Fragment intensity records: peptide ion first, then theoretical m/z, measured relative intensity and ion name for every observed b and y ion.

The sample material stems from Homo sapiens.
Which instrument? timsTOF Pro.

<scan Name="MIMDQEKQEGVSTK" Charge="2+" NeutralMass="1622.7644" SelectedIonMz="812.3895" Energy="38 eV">
<mz_values>245.132 335.193 491.282 619.258 620.325 748.384 1005.521 1379.647</mz_values>
<intensity_values>100 15 58 35 89 58 35 35</intensity_values>
<assignment>"b2" "y3" "y5" "b5" "y6" "y7" "y9" "y12"</assignment>
</scan>

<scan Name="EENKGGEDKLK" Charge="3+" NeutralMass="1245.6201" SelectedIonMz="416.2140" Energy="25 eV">
<mz_values>260.197 345.195 373.706 388.292 437.753 494.775 503.319 550.765 558.252 559.296 632.361 689.383 746.404 874.499</mz_values>
<intensity_values>53 19 59 41 41 27 37 41 21 18 62 57 100 25</intensity_values>
<assignment>"y2" "y6^2+" "y7^2+" "y3" "y8^2+" "y9^2+" "y4" "b10^2+" "b5" "y10^2+" "y5" "y6" "y7" "y8"</assignment>
</scan>

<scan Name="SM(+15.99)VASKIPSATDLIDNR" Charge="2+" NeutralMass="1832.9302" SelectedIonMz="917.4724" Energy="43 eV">
<mz_values>630.357 733.391 830.444 917.469 917.476</mz_values>
<intensity_values>3 9 10 100 39</intensity_values>
<assignment>"y5" "b7" "b8" "y8" "b9"</assignment>
</scan>

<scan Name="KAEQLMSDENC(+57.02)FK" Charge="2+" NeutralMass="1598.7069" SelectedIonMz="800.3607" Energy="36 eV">
<mz_values>294.181 329.182 454.212 457.241 568.255 570.325 697.297 701.365 788.397 812.324 899.356 903.424 1030.397 1032.467 1143.481 1400.582</mz_values>
<intensity_values>64 39 100 39 73 57 34 43 52 57 64 75 63 66 87 16</intensity_values>
<assignment>"y2" "b3" "y3" "b4" "y4" "b5" "y5" "b6" "b7" "y6" "y7" "b8" "y8" "b9" "y9" "y11"</assignment>
</scan>

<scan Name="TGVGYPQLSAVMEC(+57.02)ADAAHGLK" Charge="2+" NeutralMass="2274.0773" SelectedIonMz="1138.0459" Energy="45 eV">
<mz_values>315.166 317.218 454.277 478.230 525.314 575.282 596.352 703.341 711.378 816.425 903.457 942.446 974.494 1073.563 1372.635</mz_values>
<intensity_values>100 71 27 41 77 77 52 13 37 30 37 14 15 46 29</intensity_values>
<assignment>"b4" "y3" "y4" "b5" "y5" "b6" "y6" "b7" "y7" "b8" "b9" "y9" "b10" "b11" "y13"</assignment>
</scan>

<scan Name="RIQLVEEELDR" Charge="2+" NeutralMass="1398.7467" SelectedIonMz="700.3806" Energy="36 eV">
<mz_values>270.192 290.146 398.251 403.230 511.335 532.273 610.404 661.315 739.446 790.358 868.489 889.426 997.531 1002.510 1110.615 1130.569 1225.642 1243.653</mz_values>
<intensity_values>20 20 38 100 32 44 79 61 50 22 52 38 89 21 32 30 36 32</intensity_values>
<assignment>"b2" "y2" "b3" "y3" "b4" "y4" "b5" "y5" "b6" "y6" "b7" "y7" "b8" "y8" "b9" "y9" "b10" "y10"</assignment>
</scan>

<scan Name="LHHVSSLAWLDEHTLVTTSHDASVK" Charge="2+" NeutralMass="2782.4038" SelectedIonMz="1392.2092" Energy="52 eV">
<mz_values>388.209 404.250 487.278 574.310 743.368 844.416 845.463 945.464 1044.532 1157.616 1395.723</mz_values>
<intensity_values>52 100 45 55 12 38 48 39 13 45 26</intensity_values>
<assignment>"b3" "y4" "b4" "b5" "y7" "y8" "b8" "y9" "y10" "y11" "y13"</assignment>
</scan>

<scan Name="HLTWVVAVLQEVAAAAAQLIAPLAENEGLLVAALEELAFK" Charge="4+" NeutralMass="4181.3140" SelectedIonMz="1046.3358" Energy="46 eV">
<mz_values>251.150 294.181 319.176 365.218 404.229 453.763 478.302 510.305 538.277 607.345 637.346 638.856 688.390 723.909 736.388 736.414 759.427 794.946 807.451 808.948 830.464 849.472 865.983 906.520 920.509 986.554 991.546 1014.057 1019.604 1049.575 1078.615 1090.614 1147.662 1162.659 1203.698 1276.705 1375.773 1502.846 1659.922</mz_values>
<intensity_values>14 57 12 88 29 98 30 70 59 47 54 66 72 66 61 30 69 51 51 100 24 39 33 43 75 27 28 69 14 67 47 49 13 70 49 13 13 34 53</intensity_values>
<assignment>"b2" "y2" "b5^2+" "y3" "b7^2+" "b8^2+" "y4" "b9^2+" "b4" "y5" "b5" "b11^2+" "b12^2+" "b13^2+" "y6" "b6" "b14^2+" "b15^2+" "b7" "y15^2+" "b16^2+" "y7" "b17^2+" "b8" "y8" "b19^2+" "y9" "y19^2+" "b9" "y20^2+" "b21^2+" "y10" "b10" "y22^2+" "y11" "b11" "b12" "y14" "b16"</assignment>
</scan>

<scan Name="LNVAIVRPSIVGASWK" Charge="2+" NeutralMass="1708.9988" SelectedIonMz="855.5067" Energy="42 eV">
<mz_values>228.134 327.203 333.192 398.240 420.224 491.261 511.324 548.283 610.392 647.351 760.435 766.493 847.467 944.520 1063.662 1100.621 1162.731 1199.690 1219.752 1290.789 1312.774 1377.821</mz_values>
<intensity_values>96 21 55 60 68 36 86 100 18 51 42 22 12 22 36 23 34 27 22 9 9 53</intensity_values>
<assignment>"b2" "b3" "y2" "b4" "y3" "y4" "b5" "y5" "b6" "y6" "y7" "b7" "y8" "y9" "b10" "y10" "b11" "y11" "b12" "b13" "y12" "b14"</assignment>
</scan>